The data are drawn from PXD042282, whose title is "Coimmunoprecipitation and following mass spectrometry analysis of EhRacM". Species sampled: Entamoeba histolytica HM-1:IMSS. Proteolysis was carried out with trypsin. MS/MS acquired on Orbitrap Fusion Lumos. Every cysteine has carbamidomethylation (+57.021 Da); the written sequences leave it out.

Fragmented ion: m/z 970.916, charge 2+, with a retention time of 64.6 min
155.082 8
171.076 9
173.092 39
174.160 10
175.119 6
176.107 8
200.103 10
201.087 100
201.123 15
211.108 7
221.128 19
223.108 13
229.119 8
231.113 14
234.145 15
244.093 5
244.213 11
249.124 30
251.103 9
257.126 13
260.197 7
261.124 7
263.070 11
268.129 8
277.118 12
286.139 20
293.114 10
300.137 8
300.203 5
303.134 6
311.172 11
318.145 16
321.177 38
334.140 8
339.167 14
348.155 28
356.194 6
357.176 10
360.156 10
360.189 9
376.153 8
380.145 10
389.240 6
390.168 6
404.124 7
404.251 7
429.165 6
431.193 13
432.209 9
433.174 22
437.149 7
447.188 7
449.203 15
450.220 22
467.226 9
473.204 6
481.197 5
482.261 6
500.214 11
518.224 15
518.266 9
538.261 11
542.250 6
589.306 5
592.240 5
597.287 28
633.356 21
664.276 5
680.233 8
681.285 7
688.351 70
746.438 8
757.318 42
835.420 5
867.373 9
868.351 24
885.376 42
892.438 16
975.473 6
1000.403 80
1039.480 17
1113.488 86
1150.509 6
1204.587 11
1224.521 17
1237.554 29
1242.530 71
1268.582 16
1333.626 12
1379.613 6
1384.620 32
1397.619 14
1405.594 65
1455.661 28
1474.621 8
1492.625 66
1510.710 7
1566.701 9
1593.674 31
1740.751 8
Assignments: 234.145 -> y2, 321.177 -> y3, 450.220 -> y4, 597.287 -> y5, 757.318 -> y6, 885.376 -> y7, 1000.403 -> y8, 1113.488 -> y9, 1242.530 -> y10, 1405.594 -> y11, 1492.625 -> y12, 1593.674 -> y13, 1740.751 -> y14, 201.087 -> b2, 348.155 -> b3, 449.203 -> b4, 432.209 -> y4-H2O, 867.373 -> y7-H2O, 868.351 -> y7-NH3, 1224.521 -> y10-H2O, 1474.621 -> y12-H2O, 431.193 -> b4-H2O, 518.224 -> b5-H2O, 681.285 -> b6-H2O, 173.092 -> a2, 201.123 -> int LD-CO, 221.128 -> int FT-CO, 223.108 -> int SY-CO, 229.119 -> int LD, 231.113 -> int FT-H2O, 244.093 -> int DQ, 249.124 -> int FT, 251.103 -> int SY, 277.118 -> int EF, 293.114 -> int YE, 357.176 -> int LDQ, 380.145 -> int SYE, 404.124 -> int DQC, 437.149 -> int CFE
Peptide candidates: {"AEFTSYELDQCFESSK": "99%"}
Mods: only the fixed ones
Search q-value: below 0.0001
From protein: Uncharacterized protein (EHI_107930, B1N4G5)
Position in protein: 29-44
Taxon: Entamoeba histolytica
Precursor neutral mass: 1939.817 Da
Residues the ladder does not order: A1-E2, S15-K16